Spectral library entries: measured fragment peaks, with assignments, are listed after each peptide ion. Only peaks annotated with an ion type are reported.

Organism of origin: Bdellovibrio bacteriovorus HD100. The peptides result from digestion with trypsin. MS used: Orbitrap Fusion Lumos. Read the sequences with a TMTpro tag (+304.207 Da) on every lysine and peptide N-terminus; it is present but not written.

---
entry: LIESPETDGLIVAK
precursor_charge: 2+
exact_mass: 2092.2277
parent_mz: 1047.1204
mzs: [904.616, 747.455, 660.425, 621.426, 531.382, 522.357, 451.321, 418.298, 305.214]
intensities: [319, 711, 376, 373, 555, 481, 590, 999, 248]
assignment: ["y6", "b4", "b3", "y3", "b2", "y2", "y1", "b1", "intact tag"]
Reliability: almost certain, 99%

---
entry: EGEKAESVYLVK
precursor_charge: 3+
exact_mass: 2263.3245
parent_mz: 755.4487
mzs: [1212.720, 1141.682, 907.516, 857.975, 826.534, 801.436, 719.907, 710.903, 670.367, 663.475, 626.855, 620.324, 562.334, 550.388, 526.817, 451.320, 434.258, 305.215]
intensities: [101, 109, 136, 451, 376, 622, 617, 105, 440, 224, 269, 129, 178, 500, 119, 999, 169, 211]
assignment: ["y8", "y7", "b11++", "b10++", "y4", "b9++", "b8++", "b8-H2O++", "b7++", "y3", "b6++", "b3", "b5++", "y2", "b4++", "y1", "b1", "intact tag"]
Reliability: almost certain, 99%

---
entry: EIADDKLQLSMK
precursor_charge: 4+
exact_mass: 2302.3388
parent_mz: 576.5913
mzs: [893.502, 852.488, 848.430, 782.477, 761.440, 733.405, 705.411, 697.412, 669.391, 663.364, 640.870, 618.376, 582.360, 547.340, 519.344, 451.320, 434.257, 305.213, 302.098, 242.149, 231.061]
intensities: [36, 42, 118, 149, 240, 51, 35, 385, 364, 77, 999, 102, 220, 294, 25, 443, 176, 175, 22, 53, 32]
assignment: ["y5-NH3", "b10-H2O++", "b5", "y4", "b8++", "b4", "a4", "b7++", "y3", "internal-DDK", "b6++", "b3", "y2", "b2", "a2", "y1", "b1", "intact tag", "internal-ADD", "internal-LQ", "internal-DD"]
Reliability: almost certain, 99%